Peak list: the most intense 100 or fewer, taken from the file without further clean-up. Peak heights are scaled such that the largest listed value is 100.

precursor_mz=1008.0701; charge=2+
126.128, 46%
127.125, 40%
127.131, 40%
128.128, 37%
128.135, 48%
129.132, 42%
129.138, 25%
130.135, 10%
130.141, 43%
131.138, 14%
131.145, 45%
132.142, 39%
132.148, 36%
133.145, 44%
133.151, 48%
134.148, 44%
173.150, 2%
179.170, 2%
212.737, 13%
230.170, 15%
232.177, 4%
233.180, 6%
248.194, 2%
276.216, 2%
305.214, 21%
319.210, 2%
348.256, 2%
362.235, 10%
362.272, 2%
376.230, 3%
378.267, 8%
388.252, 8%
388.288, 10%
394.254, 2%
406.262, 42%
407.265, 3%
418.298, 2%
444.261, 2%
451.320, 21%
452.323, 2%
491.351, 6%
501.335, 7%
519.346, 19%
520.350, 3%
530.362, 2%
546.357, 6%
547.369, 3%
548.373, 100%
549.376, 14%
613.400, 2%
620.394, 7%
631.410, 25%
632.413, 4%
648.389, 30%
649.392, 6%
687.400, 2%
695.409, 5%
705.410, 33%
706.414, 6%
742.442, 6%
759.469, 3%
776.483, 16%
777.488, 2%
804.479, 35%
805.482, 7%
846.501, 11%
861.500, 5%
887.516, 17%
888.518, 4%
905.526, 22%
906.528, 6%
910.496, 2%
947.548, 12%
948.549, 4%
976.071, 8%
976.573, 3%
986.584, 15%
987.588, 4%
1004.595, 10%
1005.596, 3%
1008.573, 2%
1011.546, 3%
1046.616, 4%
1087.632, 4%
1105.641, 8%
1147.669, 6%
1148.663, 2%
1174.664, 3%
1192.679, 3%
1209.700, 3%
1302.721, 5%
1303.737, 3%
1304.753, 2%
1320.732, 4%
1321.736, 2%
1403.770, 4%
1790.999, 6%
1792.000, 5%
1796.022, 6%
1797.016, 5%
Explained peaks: 451.320 = y1 +K[TMTpro]; 548.373 = y2 +P; 695.409 = y3 +M[Oxidation]; 910.496 = y5 +SQ; 1011.546 = y6 +T; 406.262 = b1 +[TMTpro]-T; 519.346 = b2 +I; 648.389 = b3 +E; 705.410 = b4 +G; 804.479 = b5 +V; 905.526 = b6 +T; 1004.595 = b7 +V; 1105.641 = b8 +T; 1192.679 = b9 +S; 1320.732 = b10 +Q; 530.362 = y2-H2O; 631.410 = y3-CH4SO; 759.469 = y4-CH4SO; 846.501 = y5-CH4SO; 947.548 = y6-CH4SO; 1046.616 = y7-CH4SO; 1147.669 = y8-CH4SO; 501.335 = b2-H2O; 687.400 = b4-H2O; 887.516 = b6-H2O; 986.584 = b7-H2O; 1087.632 = b8-H2O; 1174.664 = b9-H2O; 1302.721 = b10-H2O; 1403.770 = b11-CH4SO; 378.267 = a1; 491.351 = a2; 620.394 = a3; 776.483 = a5; 976.071 = prec-CH4SO^2; 305.214 = intact tag; 126.128 = reporter ion; 127.125 = reporter ion; 127.131 = reporter ion; 128.128 = reporter ion; 128.135 = reporter ion; 129.132 = reporter ion; 129.138 = reporter ion; 130.135 = reporter ion; 130.141 = reporter ion; 131.138 = reporter ion; 131.145 = reporter ion; 132.142 = reporter ion; 132.148 = reporter ion; 133.145 = reporter ion; 133.151 = reporter ion; 134.148 = reporter ion; 407.265 = b1 13C; 452.323 = y1 13C; 520.350 = b2 13C; 549.376 = y2 13C; 632.413 = y3-CH4SO 13C; 649.392 = b3 13C; 706.414 = b4 13C; 777.488 = a5 13C; 805.482 = b5 13C; 888.518 = b6-H2O 13C; 906.528 = b6 13C; 948.549 = y6-CH4SO 13C; 976.573 = prec-CH4SO^2 13C; 987.588 = b7-H2O 13C; 1005.596 = b7 13C; 1148.663 = y8-CH4SO 13C; 1321.736 = b10 13C
Assignment: [TMTpro]-TIEGVTVTSQM[Oxidation]PK[TMTpro] (near certain, 99%)
Modified residues: a TMTpro tag on the N-terminus, oxidation on M11 and a TMTpro tag on K13
Theoretical neutral mass: 2014.1266 Da
Matched intensity: 89%
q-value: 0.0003
Protein: AP-3 complex subunit mu-2 (Ap3m2, P53678)
Measured neutral mass: 2014.126 Da
Residues whose order the peaks leave open: none

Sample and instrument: The sample was taken from Rattus norvegicus. Sample conditions: material: whole brain. The protein sample was treated with trypsin for digestion. MS instrument: Orbitrap Fusion | fragmentation: HCD.